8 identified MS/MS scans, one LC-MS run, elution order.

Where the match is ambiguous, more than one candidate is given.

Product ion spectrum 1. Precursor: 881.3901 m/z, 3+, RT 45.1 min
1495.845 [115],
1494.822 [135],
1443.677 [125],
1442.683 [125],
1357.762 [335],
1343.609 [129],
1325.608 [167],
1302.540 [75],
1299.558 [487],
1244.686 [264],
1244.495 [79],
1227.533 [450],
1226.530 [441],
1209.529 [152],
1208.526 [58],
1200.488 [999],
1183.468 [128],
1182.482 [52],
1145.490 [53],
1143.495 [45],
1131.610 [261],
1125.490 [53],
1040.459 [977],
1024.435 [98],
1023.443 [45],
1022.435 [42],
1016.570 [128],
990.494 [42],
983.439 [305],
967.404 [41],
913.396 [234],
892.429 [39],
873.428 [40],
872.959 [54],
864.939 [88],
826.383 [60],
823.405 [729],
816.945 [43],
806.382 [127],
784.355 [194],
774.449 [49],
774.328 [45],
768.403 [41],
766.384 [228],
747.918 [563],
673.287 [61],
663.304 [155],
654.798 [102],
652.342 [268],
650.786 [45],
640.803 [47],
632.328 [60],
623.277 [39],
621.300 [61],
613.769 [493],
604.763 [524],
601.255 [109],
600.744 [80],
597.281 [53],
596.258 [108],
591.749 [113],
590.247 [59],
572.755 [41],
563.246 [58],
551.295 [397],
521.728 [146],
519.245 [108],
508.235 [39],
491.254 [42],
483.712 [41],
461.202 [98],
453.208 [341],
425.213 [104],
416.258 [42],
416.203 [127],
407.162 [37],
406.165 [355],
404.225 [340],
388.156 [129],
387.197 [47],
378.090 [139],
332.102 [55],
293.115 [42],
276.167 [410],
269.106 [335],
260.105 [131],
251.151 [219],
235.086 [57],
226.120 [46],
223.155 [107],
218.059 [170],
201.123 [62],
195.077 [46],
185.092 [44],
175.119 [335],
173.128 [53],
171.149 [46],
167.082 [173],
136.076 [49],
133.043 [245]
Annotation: 133.04 imm. C(cam), 136.08 imm. Y, 173.13 int TV-CO, 175.12 y1+, 201.12 int TV, 218.06 int C(cam)G, 223.16 int IH-CO, 251.15 int IH, 260.11 int VC(cam), 276.17 y2+, 293.12 int YE, 332.10 int C(cam)GN, 378.09 int C(cam)GC(cam), 387.20 y3-NH3+, 404.23 y3+, 416.20 int VVC(cam)G, 425.21 a4+, 453.21 b4+, 461.20 int PAYE, 483.71 y8-NH3++, 521.73 b9++, 551.30 y4+, 563.25 b10-H2O++, 590.25 int PAYEE, 591.75 y10-H2O++, 600.74 y10++, 601.26 y10++ iso1, 613.77 b11-H2O++, 621.30 b6+, 652.34 y5+, 663.30 b12-H2O++, 766.38 y6+, 784.36 b7+, 806.38 y7-NH3+, 823.41 y7+, 913.40 b8+, 983.44 y8+, 1024.44 b9-H2O+, 1040.46 y9+, 1125.49 b10-H2O+, 1143.50 b10+, 1182.48 y10-H2O+, 1183.47 y10-NH3+, 1200.49 y10+, 1226.53 b11-H2O+, 1227.53 b11-H2O+ iso1, 1299.56 y11+, 1325.61 b12-H2O+, 1343.61 b12+, 1442.68 b13+, 1443.68 b13+ iso1
Call: SDIHPAYEETTVVC(cam)GC(cam)GNTFQTR
Reliability: 99%
Explained intensity: 67%
Cleavages seen: 17 of 22

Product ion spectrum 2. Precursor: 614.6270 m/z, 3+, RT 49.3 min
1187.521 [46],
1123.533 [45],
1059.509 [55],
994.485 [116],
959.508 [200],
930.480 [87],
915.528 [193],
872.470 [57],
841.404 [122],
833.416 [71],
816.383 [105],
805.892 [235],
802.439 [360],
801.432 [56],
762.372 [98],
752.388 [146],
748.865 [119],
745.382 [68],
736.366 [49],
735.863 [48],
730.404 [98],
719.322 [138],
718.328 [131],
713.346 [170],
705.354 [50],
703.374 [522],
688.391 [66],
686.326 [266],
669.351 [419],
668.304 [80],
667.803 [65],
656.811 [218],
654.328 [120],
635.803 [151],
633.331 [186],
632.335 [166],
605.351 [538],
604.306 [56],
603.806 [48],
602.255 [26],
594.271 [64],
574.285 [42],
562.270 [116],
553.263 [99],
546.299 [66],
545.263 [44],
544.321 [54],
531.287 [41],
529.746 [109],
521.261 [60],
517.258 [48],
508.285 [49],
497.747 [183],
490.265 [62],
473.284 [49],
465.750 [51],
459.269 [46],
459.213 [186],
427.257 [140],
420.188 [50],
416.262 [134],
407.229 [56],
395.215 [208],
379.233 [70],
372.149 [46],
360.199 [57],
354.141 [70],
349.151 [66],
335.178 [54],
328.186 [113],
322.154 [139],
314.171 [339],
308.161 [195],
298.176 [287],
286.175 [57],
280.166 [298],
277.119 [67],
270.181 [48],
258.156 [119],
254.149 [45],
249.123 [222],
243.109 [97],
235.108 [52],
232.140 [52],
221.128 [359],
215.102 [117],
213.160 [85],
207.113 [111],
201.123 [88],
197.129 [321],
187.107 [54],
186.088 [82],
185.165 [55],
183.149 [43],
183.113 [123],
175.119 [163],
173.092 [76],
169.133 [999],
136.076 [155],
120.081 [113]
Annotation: 120.08 imm. F, 175.12 y1+, 183.11 a2+, 258.16 y2-CH4SO+, 280.17 a3+, 308.16 b3+, 322.15 y2+, 335.18 y5++, 379.23 a4+, 395.22 y3-CH4SO+, 407.23 b4+, 459.21 y3+, 490.27 b5-H2O+, 497.75 y9-CH4SO++, 508.29 b5+, 529.75 y9++, 562.27 y10-CH4SO++, 594.27 y10++, 605.35 y5-CH4SO+, 635.80 y11-CH4SO++, 667.80 y11++, 668.30 y11++ iso1, 669.35 y5+, 686.33 y12-CH4SO++, 718.33 y12++, 752.39 y6-CH4SO+, 816.38 y6+, 841.40 b8+, 994.49 y9-CH4SO+, 1123.53 y10-CH4SO+, 1187.52 y10+
Call: (pyro)-QVPVTFEGGQM(ox)PIHM(ox)R
Reliability: 99%
Explained intensity: 34%
Cleavages seen: 11 of 15

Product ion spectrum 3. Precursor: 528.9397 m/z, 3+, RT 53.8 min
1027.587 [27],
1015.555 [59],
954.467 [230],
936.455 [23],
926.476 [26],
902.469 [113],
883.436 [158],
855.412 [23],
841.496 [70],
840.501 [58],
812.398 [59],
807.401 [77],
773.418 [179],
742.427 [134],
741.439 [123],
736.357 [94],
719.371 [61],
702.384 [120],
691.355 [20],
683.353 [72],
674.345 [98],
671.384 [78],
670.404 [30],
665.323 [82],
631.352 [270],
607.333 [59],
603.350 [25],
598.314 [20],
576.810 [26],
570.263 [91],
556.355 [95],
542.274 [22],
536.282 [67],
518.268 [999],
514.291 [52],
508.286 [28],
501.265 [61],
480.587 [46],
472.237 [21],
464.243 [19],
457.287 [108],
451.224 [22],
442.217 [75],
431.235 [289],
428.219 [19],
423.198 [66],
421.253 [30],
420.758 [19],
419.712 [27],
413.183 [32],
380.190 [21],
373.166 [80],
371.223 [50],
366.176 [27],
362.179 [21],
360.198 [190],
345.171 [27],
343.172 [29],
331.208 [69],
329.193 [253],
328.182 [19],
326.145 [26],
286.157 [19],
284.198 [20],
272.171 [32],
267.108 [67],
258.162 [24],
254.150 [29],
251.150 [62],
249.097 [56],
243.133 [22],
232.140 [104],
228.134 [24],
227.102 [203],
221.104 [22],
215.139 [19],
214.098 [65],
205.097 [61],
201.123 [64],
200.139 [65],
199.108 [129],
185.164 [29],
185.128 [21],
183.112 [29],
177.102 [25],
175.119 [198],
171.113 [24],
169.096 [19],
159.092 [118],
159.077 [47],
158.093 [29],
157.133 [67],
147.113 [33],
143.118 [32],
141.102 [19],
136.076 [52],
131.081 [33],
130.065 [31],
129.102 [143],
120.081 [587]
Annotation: 120.08 imm. F, 131.08 int SA-CO, 157.13 int AL-CO, 158.09 y1-NH3+, 159.08 int SA, 175.12 y1+, 177.10 a2+, 183.11 int LS-H2O, 185.13 int AL, 201.12 int LS, 205.10 b2+, 215.14 int LE-CO, 232.14 y2+, 243.13 int LE, 249.10 int EH-H2O, 251.15 int HL, 267.11 int EH, 286.16 b3-H2O+, 343.17 y3-NH3+, 360.20 y3+, 362.18 int EHL-H2O, 366.18 int VEH, 380.19 int EHL, 423.20 int GVEH, 431.24 y4+, 442.22 b8++, 451.22 int HLEA, 508.29 y10++, 518.27 y5+, 542.27 a5+, 570.26 b5+, 576.81 y11++, 631.35 y6+, 683.35 b6+, 702.38 y7+, 719.37 y14++, 773.42 y8+, 812.40 b7+, 883.44 b8+, 902.47 y9+, 926.48 a9+, 936.46 b9-H2O+, 954.47 b9+, 1015.56 y10+
Call: FGVEHLEAALSAQGR
Reliability: 99%
Explained intensity: 60%
Cleavages seen: 13 of 14
Probable second peptide in the scan: GSPEWWVANVKPGR, charge 3, m/z 528.28; its peaks: 329.19 y3+, 457.29 y4+, 556.36 y5+, 670.40 y6+, 741.44 y7+, 840.50 y8+

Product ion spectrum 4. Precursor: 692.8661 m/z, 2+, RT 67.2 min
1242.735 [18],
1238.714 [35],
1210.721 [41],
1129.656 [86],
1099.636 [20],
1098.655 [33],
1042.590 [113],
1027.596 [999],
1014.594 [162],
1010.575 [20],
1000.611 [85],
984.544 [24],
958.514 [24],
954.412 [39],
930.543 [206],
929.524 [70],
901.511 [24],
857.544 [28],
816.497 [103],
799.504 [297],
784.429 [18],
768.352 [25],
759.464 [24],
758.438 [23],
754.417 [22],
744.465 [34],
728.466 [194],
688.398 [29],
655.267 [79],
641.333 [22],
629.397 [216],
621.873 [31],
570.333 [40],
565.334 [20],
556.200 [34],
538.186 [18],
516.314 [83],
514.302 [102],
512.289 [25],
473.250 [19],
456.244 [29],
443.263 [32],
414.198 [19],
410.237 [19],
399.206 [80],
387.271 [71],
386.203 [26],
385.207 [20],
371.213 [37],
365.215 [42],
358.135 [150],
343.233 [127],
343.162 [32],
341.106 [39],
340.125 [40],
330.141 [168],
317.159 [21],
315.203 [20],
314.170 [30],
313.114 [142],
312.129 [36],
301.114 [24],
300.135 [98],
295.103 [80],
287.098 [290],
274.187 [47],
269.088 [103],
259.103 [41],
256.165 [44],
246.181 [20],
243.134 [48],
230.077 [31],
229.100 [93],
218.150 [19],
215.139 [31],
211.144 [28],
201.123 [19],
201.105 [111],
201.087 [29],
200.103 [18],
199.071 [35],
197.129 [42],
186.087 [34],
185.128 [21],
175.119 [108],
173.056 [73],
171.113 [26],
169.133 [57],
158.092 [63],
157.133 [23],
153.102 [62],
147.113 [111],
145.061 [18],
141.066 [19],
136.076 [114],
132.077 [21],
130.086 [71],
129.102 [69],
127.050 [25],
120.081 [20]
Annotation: 145.06 a2+, 158.09 y1-NH3+, 171.11 int AV, 173.06 b2+, 175.12 y1+, 186.09 int NA, 201.11 int PM-CO, 215.14 int IE-CO, 229.10 int PM, 230.08 int DN, 243.13 int IE, 259.10 a3+, 269.09 b3-H2O+, 274.19 y2+, 287.10 b3+, 300.14 int APM, 301.11 int DNA, 330.14 a4+, 340.13 b4-H2O+, 341.11 b4-NH3+, 358.14 b4+, 387.27 y3+, 399.21 int PMAV, 512.29 int PMAVI, 514.30 y9++, 516.31 y4+, 629.40 y5+, 641.33 int PMAVIE, 728.47 y6+, 799.50 y7+, 930.54 y8+, 1010.58 y9-NH3+, 1027.60 y9+
Call: GDNAPMAVIELVR
Reliability: 99%
Explained intensity: 58%
Cleavages seen: 11 of 12

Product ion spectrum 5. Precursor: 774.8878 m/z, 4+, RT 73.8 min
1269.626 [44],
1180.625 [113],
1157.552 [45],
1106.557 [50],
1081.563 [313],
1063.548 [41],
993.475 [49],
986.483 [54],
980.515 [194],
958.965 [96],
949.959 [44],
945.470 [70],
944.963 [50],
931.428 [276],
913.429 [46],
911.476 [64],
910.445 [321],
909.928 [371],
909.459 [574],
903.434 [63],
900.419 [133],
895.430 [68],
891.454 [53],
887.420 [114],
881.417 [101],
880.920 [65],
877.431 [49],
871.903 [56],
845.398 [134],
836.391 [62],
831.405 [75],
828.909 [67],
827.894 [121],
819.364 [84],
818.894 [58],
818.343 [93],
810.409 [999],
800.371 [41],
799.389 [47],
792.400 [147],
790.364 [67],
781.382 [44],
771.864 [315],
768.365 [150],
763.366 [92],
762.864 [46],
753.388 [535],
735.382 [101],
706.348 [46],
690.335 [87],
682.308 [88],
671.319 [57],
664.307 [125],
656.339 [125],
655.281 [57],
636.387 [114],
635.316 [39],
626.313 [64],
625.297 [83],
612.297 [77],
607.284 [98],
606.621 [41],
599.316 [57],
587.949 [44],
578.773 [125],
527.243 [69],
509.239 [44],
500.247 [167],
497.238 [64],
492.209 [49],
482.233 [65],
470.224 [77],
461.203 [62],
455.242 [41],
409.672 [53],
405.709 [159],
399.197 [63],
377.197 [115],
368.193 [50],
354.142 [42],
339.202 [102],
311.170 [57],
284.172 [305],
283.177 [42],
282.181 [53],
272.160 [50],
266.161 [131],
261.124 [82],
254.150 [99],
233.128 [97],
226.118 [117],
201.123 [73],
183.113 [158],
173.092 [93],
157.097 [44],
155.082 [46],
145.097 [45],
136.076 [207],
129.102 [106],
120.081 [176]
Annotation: 120.08 imm. F, 129.10 y1-H2O+, 136.08 imm. Y, 145.10 int TA-CO, 155.08 int GP, 157.10 int GV, 173.09 int TA, 183.11 int VT-H2O, 201.12 int VT, 226.12 int PQ, 233.13 a2+, 254.15 int VGP, 261.12 b2+, 266.16 y2-H2O+, 272.16 int LGT, 284.17 y2+, 311.17 int VGPG, 339.20 int LPQ, 354.14 int TDH, 368.19 y7-H2O++, 377.20 y7++, 399.20 y3+, 405.71 y8++, 409.67 b7++, 455.24 y9++, 461.20 int PSFE, 470.22 int PGVTD, 482.23 y4-H2O+, 500.25 y4+, 578.77 b10++, 599.32 y5+, 607.28 int PGVTDH, 612.30 int PQLGTD, 626.31 b11-H2O++, 635.32 b11++, 655.28 int PSFEGH, 656.34 y6+, 735.38 y7-H2O+, 753.39 y7+, 762.86 b14-H2O++, 771.86 b14++, 792.40 y8-H2O+, 810.41 y8+, 818.34 b7+, 836.39 b15-H2O++, 845.40 b15++, 871.90 b16-H2O++, 877.43 y18-NH3++, 880.92 b16++, 881.42 b16++ iso1, 891.45 y9-H2O+, 900.42 b17-H2O++, 903.43 a8+, 913.43 b8-H2O+, 931.43 b8+, 949.96 b18-H2O++, 958.97 b18++, 980.52 y10+, 1063.55 y11-H2O+, 1081.56 y11+, 1180.63 y12+, 1269.63 b11+
Call: YPSFEGHLPQLGTDFAGVVTAVGPGVTDHK
Reliability: 99%
Explained intensity: 67%
Cleavages seen: 19 of 29

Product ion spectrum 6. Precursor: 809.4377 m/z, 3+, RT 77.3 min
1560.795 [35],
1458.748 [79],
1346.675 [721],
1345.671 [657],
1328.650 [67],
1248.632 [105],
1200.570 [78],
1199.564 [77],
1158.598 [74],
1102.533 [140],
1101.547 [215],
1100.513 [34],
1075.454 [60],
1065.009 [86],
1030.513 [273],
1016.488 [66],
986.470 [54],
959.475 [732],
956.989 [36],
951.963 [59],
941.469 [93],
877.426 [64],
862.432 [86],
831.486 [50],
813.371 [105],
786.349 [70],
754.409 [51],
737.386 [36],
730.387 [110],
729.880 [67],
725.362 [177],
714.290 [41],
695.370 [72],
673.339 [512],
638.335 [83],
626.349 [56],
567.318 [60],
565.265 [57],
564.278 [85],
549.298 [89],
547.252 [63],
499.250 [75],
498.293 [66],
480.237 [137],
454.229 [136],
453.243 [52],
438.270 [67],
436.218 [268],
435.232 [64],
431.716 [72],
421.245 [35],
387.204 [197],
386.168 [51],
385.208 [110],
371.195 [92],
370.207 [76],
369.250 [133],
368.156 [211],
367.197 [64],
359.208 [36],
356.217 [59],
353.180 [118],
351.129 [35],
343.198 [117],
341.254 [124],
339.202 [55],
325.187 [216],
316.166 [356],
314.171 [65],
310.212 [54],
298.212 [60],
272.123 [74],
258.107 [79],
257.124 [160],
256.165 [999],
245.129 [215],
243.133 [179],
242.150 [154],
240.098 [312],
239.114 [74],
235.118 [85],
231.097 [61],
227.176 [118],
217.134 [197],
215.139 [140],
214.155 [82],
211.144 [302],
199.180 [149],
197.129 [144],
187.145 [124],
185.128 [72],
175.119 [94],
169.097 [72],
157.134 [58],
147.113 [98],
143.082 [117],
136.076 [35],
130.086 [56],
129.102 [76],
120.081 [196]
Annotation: 120.08 imm. F, 129.10 y1-H2O+, 130.09 y1-NH3+, 143.08 b2+, 147.11 y1+, 256.17 b3+, 298.21 int ALL, 316.17 int PFA, 341.25 a4+, 343.20 y3-NH3+, 353.18 int LEQ-H2O, 356.22 int LLE, 368.16 int EQQ-H2O, 369.25 b4+, 370.21 int QQL, 371.20 int LEQ, 386.17 int EQQ, 387.20 int PFAA, 431.72 y7++, 480.24 y8++, 498.29 b5+, 499.25 int LEQQ, 626.35 b6+, 638.34 y5+, 673.34 y12++, 725.36 y6+, 729.88 y13++, 730.39 y13++ iso1, 737.39 b7-NH3+, 754.41 b7+, 862.43 y7+, 941.47 y8-H2O+, 959.48 y8+, 1030.51 y9+, 1101.55 y10+, 1102.53 y10+ iso1, 1248.63 y11+, 1328.65 y12-NH3+, 1345.67 y12+, 1346.68 y12+ iso1, 1458.75 y13+
Call: AALLEQQLTLPFAAPHSMFNVK
Reliability: 99%
Explained intensity: 58%
Cleavages seen: 16 of 21

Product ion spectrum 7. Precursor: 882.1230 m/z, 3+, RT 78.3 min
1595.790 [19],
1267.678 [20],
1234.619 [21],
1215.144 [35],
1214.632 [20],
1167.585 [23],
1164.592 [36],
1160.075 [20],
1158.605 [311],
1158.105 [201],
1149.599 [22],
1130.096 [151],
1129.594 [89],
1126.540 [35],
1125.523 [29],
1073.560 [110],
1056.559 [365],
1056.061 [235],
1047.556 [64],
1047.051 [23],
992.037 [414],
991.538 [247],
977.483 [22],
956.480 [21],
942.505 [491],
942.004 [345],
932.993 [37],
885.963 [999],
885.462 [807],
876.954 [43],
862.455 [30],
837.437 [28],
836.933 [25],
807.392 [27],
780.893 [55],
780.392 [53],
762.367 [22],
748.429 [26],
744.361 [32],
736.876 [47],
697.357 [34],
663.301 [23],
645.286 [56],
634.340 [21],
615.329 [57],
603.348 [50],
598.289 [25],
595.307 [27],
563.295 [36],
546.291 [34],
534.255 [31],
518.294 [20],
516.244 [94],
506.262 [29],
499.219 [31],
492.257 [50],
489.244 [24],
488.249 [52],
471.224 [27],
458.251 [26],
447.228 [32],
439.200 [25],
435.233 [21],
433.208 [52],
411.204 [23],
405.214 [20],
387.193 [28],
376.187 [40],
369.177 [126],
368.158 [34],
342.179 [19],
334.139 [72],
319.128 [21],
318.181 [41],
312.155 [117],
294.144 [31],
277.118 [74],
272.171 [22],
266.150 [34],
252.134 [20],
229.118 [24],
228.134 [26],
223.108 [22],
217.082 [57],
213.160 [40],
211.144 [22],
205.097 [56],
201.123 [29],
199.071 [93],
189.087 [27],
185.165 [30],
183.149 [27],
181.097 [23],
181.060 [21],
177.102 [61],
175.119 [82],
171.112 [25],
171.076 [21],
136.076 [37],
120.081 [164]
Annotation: 120.08 imm. F, 171.11 int LG, 175.12 y1+, 177.10 int GF-CO, 183.15 int LP-CO, 185.17 int VL-CO, 189.09 a2+, 199.07 b2-H2O+, 201.12 int SL, 205.10 int GF, 211.14 int LP, 213.16 int VL, 217.08 b2+, 229.12 int EV, 277.12 int FE, 312.16 b3-H2O+, 318.18 int LGF, 334.14 int GFE, 342.18 int PPF, 369.18 b4-H2O+, 376.19 int FEV, 405.21 int SLGF, 433.21 int GFEV, 447.23 int LGFE, 471.22 int PPFE, 506.26 a5+, 516.24 b5-H2O+, 534.26 b5+, 603.35 y5+, 615.33 y10++, 645.29 b6-H2O+, 663.30 b6+, 736.88 y13++, 744.36 b7-H2O+, 762.37 b7+, 780.39 y14++, 780.89 y14++ iso1, 836.93 y15++, 837.44 y15++ iso1, 876.95 y16-NH3++, 885.46 y16++, 885.96 y16++ iso1, 932.99 y17-H2O++, 942.00 y17++, 942.51 y17++ iso1, 991.54 y18++, 992.04 y18++ iso1, 1047.05 y19-H2O++, 1047.56 y19-NH3++, 1056.06 y19++, 1056.56 y19++ iso1, 1073.56 y9+, 1129.59 y20++, 1130.10 y20++ iso1, 1149.60 y21-NH3++, 1158.11 y21++, 1158.61 y21++ iso1
Call: ESLGFEVLPLSGGERPPFEVLSER
Reliability: 99%
Explained intensity: 86%
Cleavages seen: 14 of 23

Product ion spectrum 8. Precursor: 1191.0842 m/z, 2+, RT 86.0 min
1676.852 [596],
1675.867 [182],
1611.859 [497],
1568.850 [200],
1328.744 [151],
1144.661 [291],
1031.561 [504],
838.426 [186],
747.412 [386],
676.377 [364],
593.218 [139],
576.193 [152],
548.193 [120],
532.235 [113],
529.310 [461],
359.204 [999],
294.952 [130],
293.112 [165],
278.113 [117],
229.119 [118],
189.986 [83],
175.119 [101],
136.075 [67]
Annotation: 136.08 imm. Y, 175.12 y1+, 229.12 b2+, 278.11 int NY, 293.11 int YE, 359.20 y3+, 529.31 y5+, 676.38 y6+, 747.41 y7+, 838.43 y15++, 1031.56 y10+, 1144.66 y11+, 1328.74 y13-CH4SO+, 1611.86 y15-CH4SO+, 1675.87 y15+
Call: IDANYEPWTM(ox)LGNLAFGLPSR
Reliability: 90%
Explained intensity: 75%
Cleavages seen: 9 of 20

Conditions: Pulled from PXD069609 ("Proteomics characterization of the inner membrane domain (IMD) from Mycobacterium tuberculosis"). The biological source of the sample is Mycobacterium tuberculosis TBR27. Protease: trypsin. Instrument of acquisition: Q Exactive.